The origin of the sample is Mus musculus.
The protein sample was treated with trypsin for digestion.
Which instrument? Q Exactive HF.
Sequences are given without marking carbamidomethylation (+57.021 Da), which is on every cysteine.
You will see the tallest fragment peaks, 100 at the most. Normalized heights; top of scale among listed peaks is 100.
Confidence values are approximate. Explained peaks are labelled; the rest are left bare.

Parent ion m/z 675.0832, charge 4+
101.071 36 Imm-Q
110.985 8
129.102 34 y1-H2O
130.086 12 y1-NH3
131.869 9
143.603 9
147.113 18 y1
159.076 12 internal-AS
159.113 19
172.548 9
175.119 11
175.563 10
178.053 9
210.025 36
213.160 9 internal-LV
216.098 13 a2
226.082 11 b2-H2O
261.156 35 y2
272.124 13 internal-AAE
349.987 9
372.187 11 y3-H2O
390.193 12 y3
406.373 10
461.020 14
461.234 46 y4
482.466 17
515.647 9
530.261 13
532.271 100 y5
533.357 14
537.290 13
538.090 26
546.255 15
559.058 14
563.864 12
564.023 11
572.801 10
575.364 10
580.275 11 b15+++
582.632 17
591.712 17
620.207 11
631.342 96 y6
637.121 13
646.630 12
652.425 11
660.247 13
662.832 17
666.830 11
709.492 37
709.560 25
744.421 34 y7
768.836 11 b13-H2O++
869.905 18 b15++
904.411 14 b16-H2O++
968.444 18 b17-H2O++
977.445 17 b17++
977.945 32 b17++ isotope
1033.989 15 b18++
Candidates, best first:
* ENSKNEESKHNQELASQLVAAENK 90%
Modified residues: none | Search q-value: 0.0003 | Precursor neutral mass: 2696.304 Da